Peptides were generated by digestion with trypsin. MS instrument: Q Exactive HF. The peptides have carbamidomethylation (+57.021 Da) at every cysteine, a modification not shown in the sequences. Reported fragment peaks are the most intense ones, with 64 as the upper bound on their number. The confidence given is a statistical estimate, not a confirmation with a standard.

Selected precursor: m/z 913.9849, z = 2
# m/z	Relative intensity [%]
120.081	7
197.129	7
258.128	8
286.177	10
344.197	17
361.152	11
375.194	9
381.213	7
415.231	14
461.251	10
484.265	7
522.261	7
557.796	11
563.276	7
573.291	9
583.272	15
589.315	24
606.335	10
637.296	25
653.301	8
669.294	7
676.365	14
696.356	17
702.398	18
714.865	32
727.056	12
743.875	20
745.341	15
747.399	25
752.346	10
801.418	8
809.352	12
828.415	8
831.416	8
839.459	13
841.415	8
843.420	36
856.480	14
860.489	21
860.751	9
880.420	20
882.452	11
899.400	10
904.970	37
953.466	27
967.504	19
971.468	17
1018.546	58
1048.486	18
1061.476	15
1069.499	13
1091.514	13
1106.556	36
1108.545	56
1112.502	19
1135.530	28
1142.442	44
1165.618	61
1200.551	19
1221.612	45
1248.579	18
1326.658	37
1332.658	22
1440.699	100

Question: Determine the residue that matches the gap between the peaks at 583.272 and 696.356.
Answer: The distance between the peaks is 113.084, which fits the residue mass of leucine or isoleucine (L/I), 113.084.

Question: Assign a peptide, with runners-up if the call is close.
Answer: QLVHQIHQFLSDFSK
ID confidence: high
Could also be: -

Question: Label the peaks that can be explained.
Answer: 120.081 is immonium F, 381.213 is y3, 461.251 is b4-NH3, 557.796 is b9-NH3²⁺, 583.272 is y5, 606.335 is b5, 696.356 is y6, 702.398 is b6-NH3, 714.865 is b12-H2O²⁺, 743.875 is y12²⁺, 839.459 is b7-NH3, 843.420 is y7, 856.480 is b7, 904.970 is p-H2O²⁺, 953.466 is y8-H2O, 967.504 is b8-NH3, 1091.514 is y9-NH3, 1108.545 is y9, 1332.658 is y11-NH3
Looks chimeric with: SVVVNCFSALALTETGR, charge 2, m/z 912.47; its peaks: 286.177 is b3, 563.276 is y5, 676.365 is y6, 747.399 is y7, 1018.546 is y10, 1165.618 is y11